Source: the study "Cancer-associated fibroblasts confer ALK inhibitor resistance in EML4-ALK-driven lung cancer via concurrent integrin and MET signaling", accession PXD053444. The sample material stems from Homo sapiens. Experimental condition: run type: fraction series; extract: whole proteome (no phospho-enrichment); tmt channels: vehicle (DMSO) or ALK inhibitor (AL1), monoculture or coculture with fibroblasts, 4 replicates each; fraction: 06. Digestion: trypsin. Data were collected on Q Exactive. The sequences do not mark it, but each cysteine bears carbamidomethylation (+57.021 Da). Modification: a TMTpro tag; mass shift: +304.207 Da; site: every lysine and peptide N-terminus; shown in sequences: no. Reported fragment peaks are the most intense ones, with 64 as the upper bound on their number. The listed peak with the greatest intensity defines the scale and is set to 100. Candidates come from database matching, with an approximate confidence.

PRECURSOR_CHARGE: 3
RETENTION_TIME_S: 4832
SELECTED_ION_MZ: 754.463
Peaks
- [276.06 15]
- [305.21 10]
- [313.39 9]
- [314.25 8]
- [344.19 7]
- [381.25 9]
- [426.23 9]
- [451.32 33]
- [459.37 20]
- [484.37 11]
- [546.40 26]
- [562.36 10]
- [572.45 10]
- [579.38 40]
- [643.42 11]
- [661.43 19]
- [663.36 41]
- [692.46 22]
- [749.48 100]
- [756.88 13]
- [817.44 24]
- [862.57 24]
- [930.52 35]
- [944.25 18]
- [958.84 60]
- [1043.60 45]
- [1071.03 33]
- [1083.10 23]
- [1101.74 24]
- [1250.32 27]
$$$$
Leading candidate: ETQPGLLVASVLGLQK
Posterior probability: 99%
Modified residues: only the fixed ones
Molecular formula: C90[13C]14H179N21[15N]4O29
Theoretical neutral mass: 2260.3652 Da
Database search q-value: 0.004
Protein: BLOC-2 complex member HPS3 (HPS3, Q969F9)
Location: 735-750
Protein's organism: Homo sapiens
Measured neutral mass: 2260.367 Da
Matched peaks:
| m/z | ion |
|---|---|
| 451.32 | y1 |
| 579.38 | y2 |
| 692.46 | y3 |
| 749.48 | y4 |
| 862.57 | y5 |
| 663.36 | b3 |
| 817.44 | b5 |
| 930.52 | b6 |
| 1043.60 | b7 |
| 562.36 | y2-NH3 |
| 381.25 | PGLL internal |
| 305.21 | cleaved tag |